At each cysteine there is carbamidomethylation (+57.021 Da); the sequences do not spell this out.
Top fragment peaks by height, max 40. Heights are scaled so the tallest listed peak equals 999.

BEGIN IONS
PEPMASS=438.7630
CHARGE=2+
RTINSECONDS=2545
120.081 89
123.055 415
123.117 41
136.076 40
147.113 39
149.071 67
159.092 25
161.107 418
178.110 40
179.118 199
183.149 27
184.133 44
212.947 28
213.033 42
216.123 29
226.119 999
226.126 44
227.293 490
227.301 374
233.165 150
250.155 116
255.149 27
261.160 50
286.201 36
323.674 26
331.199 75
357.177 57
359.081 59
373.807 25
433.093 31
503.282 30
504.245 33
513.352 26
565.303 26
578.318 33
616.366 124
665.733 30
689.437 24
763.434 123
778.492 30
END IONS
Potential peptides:
1. IYIP[Oxidation]LNK - 0.35
2. IFLQDIK - 0.20
3. anything else - 0.45
More than one sequence is compatible with the scan.
What each peak is under the best match: 136.076 -> imm(Y) | 147.113 -> y1 | 261.160 -> y2 | 503.282 -> b4 | 616.366 -> b5 | 763.434 -> y6

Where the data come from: Origin (species): Homo sapiens. The protease here was trypsin. Acquisition: HCD on Orbitrap Exploris 480.